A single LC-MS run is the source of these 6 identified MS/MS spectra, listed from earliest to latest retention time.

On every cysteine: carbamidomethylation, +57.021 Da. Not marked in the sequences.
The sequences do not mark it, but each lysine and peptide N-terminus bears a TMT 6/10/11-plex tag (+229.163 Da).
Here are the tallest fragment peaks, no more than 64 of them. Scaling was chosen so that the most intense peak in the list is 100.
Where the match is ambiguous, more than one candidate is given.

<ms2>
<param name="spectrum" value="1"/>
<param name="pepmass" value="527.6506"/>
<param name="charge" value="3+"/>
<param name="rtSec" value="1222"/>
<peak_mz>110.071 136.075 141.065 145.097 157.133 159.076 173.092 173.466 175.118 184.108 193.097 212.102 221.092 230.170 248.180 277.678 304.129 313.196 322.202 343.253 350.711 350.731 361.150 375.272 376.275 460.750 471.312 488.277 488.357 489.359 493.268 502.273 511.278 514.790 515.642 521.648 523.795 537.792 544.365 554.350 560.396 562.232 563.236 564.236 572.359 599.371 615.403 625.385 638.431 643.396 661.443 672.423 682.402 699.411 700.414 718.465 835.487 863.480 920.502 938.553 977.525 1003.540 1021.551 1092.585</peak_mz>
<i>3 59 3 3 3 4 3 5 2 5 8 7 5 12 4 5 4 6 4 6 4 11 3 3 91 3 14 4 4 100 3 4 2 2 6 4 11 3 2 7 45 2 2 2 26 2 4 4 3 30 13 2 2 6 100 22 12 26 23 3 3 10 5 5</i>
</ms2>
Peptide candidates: {"LQTAGYGTALK": "99%"}
Elemental formula: C66[13C]8H123N15[15N]2O20 | Taxon: Chaetomium thermophilum
Interpreted peaks:
y2+ 489.359
b5+ 700.414
y1+ 376.275
Imm-Y 136.075
y3+ 560.396
b4+ 643.396
b3+ 572.359
b6+ 863.480
b7+ 920.502
y5+ 718.465
b2+ 471.312
y4+ 661.443
cleaved tag 230.170
a6+ 835.487
y5-H2O++ 350.731
b8-H2O+ 1003.540
internal GY-CO 193.097
b3-H2O+ 554.350
b1+ 343.253
b9+ 1092.585
internal GY 221.092
b8+ 1021.551
parent-H2O+++ 521.648
a4+ 615.403
internal GT 159.076
b4-H2O+ 625.385
internal TA-CO 145.097
y7+ 938.553
internal TA 173.092
internal GT-H2O 141.065
b5-H2O+ 682.402
a3+ 544.365
a5+ 672.423

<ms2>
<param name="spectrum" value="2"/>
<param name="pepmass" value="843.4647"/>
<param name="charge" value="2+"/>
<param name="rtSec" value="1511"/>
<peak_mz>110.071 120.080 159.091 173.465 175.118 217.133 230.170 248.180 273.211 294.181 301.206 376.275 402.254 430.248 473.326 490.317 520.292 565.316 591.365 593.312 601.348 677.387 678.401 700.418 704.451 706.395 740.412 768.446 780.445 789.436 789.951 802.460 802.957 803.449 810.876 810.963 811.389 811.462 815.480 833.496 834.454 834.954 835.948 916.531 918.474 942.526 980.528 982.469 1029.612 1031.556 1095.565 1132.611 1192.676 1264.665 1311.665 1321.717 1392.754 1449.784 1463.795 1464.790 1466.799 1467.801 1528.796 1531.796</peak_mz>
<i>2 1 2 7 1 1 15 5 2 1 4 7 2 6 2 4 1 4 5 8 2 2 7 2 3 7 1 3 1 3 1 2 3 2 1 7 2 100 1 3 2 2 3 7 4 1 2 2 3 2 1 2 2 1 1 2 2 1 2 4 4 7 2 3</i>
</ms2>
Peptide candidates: {"AEYIM(+15.99)ELTNK": "99%"}
Elemental formula: C69[13C]8H126N14[15N]2O23S | Taxon: Chaetomium thermophilum
Interpreted peaks:
parent-CH4SO++ 811.462
cleaved tag 230.170
b3+ 593.312
y6-CH4SO+ 916.531
a4+ 678.401
b4+ 706.395
y1+ 376.275
b2+ 430.248
y3+ 591.365
y2+ 490.317
a3+ 565.316
b6-CH4SO+ 918.474
b1+ 301.206
y4+ 704.451
y5+ 833.496
y7-CH4SO+ 1029.612
b5-CH4SO+ 789.436
y8-CH4SO+ 1192.676
parent-NH3++ 834.954
y9-CH4SO+ 1321.717
b7-CH4SO+ 1031.556
a1+ 273.211
parent-H2O++ 834.454
b8-CH4SO+ 1132.611
y6+ 980.528
b6+ 982.469
a2+ 402.254
b7+ 1095.565
y5-H2O+ 815.480

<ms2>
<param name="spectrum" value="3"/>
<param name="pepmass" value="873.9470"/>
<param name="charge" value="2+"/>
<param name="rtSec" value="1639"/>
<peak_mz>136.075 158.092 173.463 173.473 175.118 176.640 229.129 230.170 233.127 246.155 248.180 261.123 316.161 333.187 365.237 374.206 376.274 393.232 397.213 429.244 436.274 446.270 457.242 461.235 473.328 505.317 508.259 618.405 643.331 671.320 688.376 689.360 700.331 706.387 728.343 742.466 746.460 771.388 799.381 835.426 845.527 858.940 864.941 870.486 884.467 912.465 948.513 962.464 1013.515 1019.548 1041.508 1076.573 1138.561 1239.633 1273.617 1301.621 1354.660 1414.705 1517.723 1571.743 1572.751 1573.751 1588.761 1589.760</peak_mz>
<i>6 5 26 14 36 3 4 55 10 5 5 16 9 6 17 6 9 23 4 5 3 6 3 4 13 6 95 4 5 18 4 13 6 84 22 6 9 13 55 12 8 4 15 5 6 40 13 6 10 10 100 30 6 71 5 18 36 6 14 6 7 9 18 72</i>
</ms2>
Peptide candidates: {"YDYGALEPYISAR": "99%"}
Elemental formula: C78[13C]4H120N17[15N]O24 | Taxon: Chaetomium thermophilum
Interpreted peaks:
b7+ 1041.508
b2+ 508.259
y6+ 706.387
y11+ 1239.633
cleaved tag 230.170
b5+ 799.381
b6+ 912.465
y12+ 1354.660
y1+ 175.118
y10+ 1076.573
b1+ 393.232
b4+ 728.343
b3+ 671.320
b9+ 1301.621
a1+ 365.237
internal PY 261.123
parent-H2O++ 864.941
y6-NH3+ 689.360
y8+ 948.513
a5+ 771.388
y7+ 835.426
y9+ 1019.548
internal PY-CO 233.127
a7+ 1013.515
y3-NH3+ 316.161
internal PYI 374.206
y3+ 333.187
b10+ 1414.705
a6+ 884.467
y4+ 446.270
Imm-Y 136.075
b8+ 1138.561
a3+ 643.331
y1-NH3+ 158.092
y4-NH3+ 429.244
y2+ 246.155
y2-NH3+ 229.129
internal PYIS 461.235
y6-H2O+ 688.376

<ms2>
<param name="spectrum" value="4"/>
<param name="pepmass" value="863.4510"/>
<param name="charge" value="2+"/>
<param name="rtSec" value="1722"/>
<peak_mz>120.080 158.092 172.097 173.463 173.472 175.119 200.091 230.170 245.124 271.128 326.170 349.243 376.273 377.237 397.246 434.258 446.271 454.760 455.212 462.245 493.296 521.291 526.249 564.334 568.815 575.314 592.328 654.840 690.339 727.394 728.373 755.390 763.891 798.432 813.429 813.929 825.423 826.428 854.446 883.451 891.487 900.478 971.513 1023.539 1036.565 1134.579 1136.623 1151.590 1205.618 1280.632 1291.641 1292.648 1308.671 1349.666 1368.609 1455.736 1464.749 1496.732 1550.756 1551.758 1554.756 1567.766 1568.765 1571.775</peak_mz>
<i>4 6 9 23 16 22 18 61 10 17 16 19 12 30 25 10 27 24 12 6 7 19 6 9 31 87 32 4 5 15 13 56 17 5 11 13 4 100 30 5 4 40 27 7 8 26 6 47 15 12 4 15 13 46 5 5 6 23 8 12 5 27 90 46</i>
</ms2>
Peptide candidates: {"FGSAYAPLDEALSR": "99%"}
Elemental formula: C75[13C]4H121N18[15N]O24 | Taxon: Chaetomium thermophilum
Interpreted peaks:
b6+ 826.428
y5+ 575.314
cleaved tag 230.170
b5+ 755.390
b9+ 1151.590
y13+ 1349.666
y8+ 900.478
b4+ 592.328
parent-H2O++ 854.446
b1+ 377.237
y4+ 446.271
y9+ 971.513
y10+ 1134.579
y1+ 175.119
b3+ 521.291
a1+ 349.243
internal PLD 326.170
y11+ 1205.618
a5+ 727.394
y12+ 1292.648
b10+ 1280.632
internal PLDE 455.212
y2-NH3+ 245.124
b2+ 434.258
a4+ 564.334
b8+ 1036.565
a3+ 493.296
internal PLDEA 526.249
b12+ 1464.749
y1-NH3+ 158.092
y8-NH3+ 883.451
a6+ 798.432
y6+ 690.339
Imm-F 120.080

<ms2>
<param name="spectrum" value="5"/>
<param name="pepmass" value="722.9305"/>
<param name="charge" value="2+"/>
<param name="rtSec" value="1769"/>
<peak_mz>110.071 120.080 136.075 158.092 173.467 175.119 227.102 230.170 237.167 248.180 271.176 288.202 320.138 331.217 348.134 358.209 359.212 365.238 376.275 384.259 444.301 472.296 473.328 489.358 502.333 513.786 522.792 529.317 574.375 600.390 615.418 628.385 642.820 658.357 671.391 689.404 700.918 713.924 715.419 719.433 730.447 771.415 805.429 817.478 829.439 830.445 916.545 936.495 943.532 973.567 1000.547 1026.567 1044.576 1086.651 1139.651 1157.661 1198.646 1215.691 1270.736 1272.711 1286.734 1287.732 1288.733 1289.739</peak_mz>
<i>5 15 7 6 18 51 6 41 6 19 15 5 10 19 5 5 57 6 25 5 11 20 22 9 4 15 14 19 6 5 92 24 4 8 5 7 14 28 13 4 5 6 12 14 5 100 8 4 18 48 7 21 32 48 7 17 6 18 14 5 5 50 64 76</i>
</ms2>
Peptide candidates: {"EIGVSDLTLLR": "99%"}
Elemental formula: C61[13C]4H114N15[15N]O20 | Taxon: Chaetomium thermophilum
Interpreted peaks:
b6+ 830.445
y5+ 615.418
b1+ 359.212
y1+ 175.119
y10+ 1086.651
y9+ 973.567
cleaved tag 230.170
b8+ 1044.576
parent-H2O++ 713.924
b4+ 628.385
b8-H2O+ 1026.567
b2+ 472.296
b3+ 529.317
a1+ 331.217
b7+ 943.532
b9+ 1157.661
y2-NH3+ 271.176
y7+ 817.478
b10+ 1270.736
b5+ 715.419
a2+ 444.301
y8+ 916.545
b9-H2O+ 1139.651
y1-NH3+ 158.092
y6+ 730.447
a4+ 600.390
y2+ 288.202
y3-NH3+ 384.259
y4+ 502.333

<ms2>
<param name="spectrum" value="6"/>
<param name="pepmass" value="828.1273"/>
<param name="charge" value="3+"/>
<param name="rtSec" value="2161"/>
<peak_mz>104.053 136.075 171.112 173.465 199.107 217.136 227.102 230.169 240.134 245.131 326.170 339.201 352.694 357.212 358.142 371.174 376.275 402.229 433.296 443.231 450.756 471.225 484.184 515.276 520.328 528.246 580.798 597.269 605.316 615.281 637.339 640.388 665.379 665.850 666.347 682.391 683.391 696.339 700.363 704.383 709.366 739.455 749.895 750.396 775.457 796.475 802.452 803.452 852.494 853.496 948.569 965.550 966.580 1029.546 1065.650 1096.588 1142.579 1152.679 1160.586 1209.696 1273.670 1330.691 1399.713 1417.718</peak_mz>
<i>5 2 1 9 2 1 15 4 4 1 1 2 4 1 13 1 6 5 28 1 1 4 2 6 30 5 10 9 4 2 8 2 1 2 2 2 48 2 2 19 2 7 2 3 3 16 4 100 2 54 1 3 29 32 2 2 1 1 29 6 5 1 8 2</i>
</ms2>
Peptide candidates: {"DM(+15.99)IVVPEMIGSVIGIYSGK": "99%"}
Elemental formula: C106[13C]8H190N22[15N]2O32S2 | Taxon: Chaetomium thermophilum
Interpreted peaks:
b5+ 803.452
y6+ 853.496
y4+ 683.391
b7+ 1029.546
y3+ 520.328
b8+ 1160.586
y7+ 966.580
y2+ 433.296
b4+ 704.383
y5+ 796.475
internal PE 227.102
internal PEM 358.142
b11-H2O+ 1399.713
b5-CH4SO+ 739.455
y1+ 376.275
y10+ 1209.696
Imm-M 104.053
internal PEMIG 528.246
b9+ 1273.670
cleaved tag 230.169
b3+ 605.316
internal PEMI 471.225
a5+ 775.457
b7-CH4SO+ 965.550
b4-CH4SO+ 640.388
internal PEMIGS 615.281
b11+ 1417.718
internal PE-CO 199.107
y8+ 1065.650
Imm-Y 136.075
b8-CH4SO+ 1096.588
internal MI 245.131
y9+ 1152.679
b10+ 1330.691
internal IGSV 357.212
internal MI-CO 217.136
internal IG 171.112
y7-H2O+ 948.569
y4-H2O+ 665.379
internal VPE 326.170
b8-H2O+ 1142.579

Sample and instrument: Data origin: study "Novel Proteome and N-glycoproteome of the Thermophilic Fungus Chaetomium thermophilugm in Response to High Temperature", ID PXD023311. Sampled organism(s): Thermochaetoides thermophila. Experimental condition: strain: CGMCC 3.17990; material: mycelium; medium: CCM medium; time: 3 days growth; temperature: 30, 50 and 55 °C mixed in one TMT set; fraction: 4. Peptides were produced with trypsin as the protease. Run on Q Exactive Plus, fragmented with HCD.